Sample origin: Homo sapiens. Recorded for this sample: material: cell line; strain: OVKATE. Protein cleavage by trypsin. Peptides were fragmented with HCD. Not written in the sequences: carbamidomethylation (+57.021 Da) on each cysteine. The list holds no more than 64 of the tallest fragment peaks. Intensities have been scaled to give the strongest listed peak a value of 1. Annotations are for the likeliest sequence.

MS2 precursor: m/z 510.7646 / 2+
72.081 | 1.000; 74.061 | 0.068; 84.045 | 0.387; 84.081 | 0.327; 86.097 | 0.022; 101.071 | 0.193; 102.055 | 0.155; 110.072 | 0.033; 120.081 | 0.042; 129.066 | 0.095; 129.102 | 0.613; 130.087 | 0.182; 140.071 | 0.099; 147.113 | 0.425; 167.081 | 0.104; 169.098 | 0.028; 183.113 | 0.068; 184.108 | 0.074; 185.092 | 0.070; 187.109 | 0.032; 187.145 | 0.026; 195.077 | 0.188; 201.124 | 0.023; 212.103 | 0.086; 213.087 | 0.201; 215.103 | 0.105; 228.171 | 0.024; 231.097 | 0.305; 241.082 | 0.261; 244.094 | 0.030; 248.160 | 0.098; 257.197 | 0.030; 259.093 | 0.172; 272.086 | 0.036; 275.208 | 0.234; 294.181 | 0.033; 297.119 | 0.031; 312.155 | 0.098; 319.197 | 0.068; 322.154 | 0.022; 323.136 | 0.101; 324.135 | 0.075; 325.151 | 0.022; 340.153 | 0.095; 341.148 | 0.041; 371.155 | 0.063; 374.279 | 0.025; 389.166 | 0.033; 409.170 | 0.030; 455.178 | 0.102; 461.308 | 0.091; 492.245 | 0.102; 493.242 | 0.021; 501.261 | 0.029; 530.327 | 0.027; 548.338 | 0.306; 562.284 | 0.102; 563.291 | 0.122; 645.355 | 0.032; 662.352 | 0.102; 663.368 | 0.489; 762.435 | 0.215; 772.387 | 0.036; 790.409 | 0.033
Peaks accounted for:
| m/z | ion |
|---|---|
| 147.113 | y1+ +K |
| 275.208 | y2+ +K |
| 374.279 | y3+ +V |
| 461.308 | y4+ +S |
| 548.338 | y5+ +S |
| 663.368 | y6+ +D |
| 762.435 | y7+ +V |
| 259.093 | b2+ +EE |
| 129.102 | y1-H2O+ |
| 130.087 | y1-NH3+ |
| 257.197 | y2-H2O+ |
| 530.327 | y5-H2O+ |
| 645.355 | y6-H2O+ |
| 241.082 | b2-H2O+ |
| 340.153 | b3-H2O+ |
| 455.178 | b4-H2O+ |
| 102.055 | a1+ |
| 231.097 | a2+ |
| 169.098 | SV-H2O internal |
| 187.109 | SV internal |
| 215.103 | VD internal |
| 228.171 | VK internal |
| 389.166 | VDSS internal |
| 72.081 | V immonium |
| 84.045 | E-H2O immonium |
| 84.081 | K-NH3 immonium |
Suggested sequence: EEVDSSVKK, 0.99
PTMs: none; Molecular formula: C42H73N11O18; Calculated monoisotopic mass: 1019.5135 Da; Error: +1.1 ppm; Intensity explained: 68%; Protein match: SPATS2-like protein (SPATS2L, Q9NUQ6); Protein's organism: Homo sapiens; Neutral mass: 1019.515 Da; Stretches of unproven order: none